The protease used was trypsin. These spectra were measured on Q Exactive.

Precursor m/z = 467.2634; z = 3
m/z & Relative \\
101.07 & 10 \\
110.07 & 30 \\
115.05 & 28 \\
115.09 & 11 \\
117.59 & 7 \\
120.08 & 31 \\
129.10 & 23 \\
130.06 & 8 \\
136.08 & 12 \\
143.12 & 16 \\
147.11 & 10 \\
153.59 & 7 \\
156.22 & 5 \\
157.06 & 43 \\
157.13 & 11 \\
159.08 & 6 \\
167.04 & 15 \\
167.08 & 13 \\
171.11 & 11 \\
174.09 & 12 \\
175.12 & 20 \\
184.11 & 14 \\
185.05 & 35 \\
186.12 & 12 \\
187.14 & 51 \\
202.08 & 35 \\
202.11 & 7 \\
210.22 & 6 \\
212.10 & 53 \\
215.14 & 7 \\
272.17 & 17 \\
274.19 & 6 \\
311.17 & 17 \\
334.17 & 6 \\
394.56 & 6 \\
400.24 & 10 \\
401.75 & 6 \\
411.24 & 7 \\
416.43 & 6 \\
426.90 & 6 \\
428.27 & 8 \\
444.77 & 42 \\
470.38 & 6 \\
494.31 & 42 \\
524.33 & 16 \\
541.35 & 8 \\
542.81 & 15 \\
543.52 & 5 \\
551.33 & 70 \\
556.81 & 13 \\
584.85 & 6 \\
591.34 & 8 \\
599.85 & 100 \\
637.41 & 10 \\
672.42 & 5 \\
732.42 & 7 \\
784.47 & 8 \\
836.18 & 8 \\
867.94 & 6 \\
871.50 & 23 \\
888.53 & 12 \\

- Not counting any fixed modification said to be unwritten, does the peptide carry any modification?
  Negative.

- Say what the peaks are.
  175.12 y1, 272.17 y2, 428.27 y3, 541.35 y4, 888.53 y7, 444.77 y7 2+, 494.31 y8 2+, 551.33 y9 2+, 599.85 y10 2+, 400.24 y10 3+, 202.08 b2, 411.24 y3-NH3, 524.33 y4-NH3, 637.41 y5-NH3, 871.50 y7-NH3, 542.81 y9-NH3 2+, 591.34 y10-NH3 2+, 185.05 b2-NH3, 174.09 a2, 184.11 int NP-CO, 212.10 int NP, 311.17 int PNV, 334.17 int VSF, 120.08 Imm-F

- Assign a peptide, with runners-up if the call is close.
  SNPNVSFLLRPR, confident